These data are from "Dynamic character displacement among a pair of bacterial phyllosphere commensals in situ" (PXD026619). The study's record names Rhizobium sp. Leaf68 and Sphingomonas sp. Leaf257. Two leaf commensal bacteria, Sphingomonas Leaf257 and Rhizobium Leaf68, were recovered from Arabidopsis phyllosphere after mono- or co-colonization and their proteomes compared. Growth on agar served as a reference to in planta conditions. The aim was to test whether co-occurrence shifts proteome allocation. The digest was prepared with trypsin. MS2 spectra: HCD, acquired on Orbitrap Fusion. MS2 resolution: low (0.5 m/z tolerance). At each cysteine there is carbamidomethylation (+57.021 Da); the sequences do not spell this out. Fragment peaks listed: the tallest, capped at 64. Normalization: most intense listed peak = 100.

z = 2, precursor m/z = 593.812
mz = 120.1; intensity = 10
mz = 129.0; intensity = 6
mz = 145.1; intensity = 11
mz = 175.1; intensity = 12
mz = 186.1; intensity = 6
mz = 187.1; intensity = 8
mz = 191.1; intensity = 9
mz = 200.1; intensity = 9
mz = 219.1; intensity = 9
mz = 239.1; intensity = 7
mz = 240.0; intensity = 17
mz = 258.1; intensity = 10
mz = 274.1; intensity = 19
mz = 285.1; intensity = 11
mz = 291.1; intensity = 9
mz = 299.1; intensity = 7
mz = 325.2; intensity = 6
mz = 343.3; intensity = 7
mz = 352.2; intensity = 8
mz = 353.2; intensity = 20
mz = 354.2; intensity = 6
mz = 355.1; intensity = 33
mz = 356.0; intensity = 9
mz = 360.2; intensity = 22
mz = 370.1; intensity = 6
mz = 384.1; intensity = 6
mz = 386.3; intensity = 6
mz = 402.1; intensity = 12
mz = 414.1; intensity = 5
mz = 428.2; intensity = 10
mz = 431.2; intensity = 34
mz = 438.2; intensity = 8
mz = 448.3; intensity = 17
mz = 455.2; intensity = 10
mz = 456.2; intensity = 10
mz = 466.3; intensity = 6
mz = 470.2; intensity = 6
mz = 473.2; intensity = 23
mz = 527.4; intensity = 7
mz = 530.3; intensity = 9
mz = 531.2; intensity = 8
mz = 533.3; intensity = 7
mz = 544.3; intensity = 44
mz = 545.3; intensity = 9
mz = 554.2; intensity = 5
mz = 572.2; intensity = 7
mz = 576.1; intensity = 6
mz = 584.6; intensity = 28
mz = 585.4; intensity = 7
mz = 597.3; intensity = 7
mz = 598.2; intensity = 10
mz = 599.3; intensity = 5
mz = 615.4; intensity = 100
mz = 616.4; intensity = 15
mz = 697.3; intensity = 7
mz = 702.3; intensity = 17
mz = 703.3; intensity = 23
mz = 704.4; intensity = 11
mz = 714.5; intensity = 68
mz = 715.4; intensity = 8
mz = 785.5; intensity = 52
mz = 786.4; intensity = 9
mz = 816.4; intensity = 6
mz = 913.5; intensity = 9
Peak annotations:
y(1)+ +R: 175.1
y(3)+ +GQ: 360.2
y(4)+ +A: 431.2
y(5)+ +L: 544.3
y(6)+ +A: 615.4
y(7)+ +V: 714.5
y(8)+ +A: 785.5
y(9)+ +Q: 913.5
b(2)+ +SG: 145.1
b(3)+ +E: 274.1
b(4)+ +Q: 402.1
b(5)+ +A: 473.2
b(6)+ +V: 572.2
y(3)-NH3+: 343.3
y(4)-NH3+: 414.1
y(7)-NH3+: 697.3
b(4)-H2O+: 384.1
b(5)-H2O+: 455.2
b(6)-H2O+: 554.2
y(5)+ iso1: 545.3
y(6)+ iso1: 616.4
y(7)+ iso1: 715.4
y(8)+ iso1: 786.4
Sequence: SGEQAVALAGQR - near certain
Modifications: none | Chemical formula: C48H83N17O18 | Bond coverage: 9 of 11 | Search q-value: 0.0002 | Order taken from the database: S1-G2, G10-Q11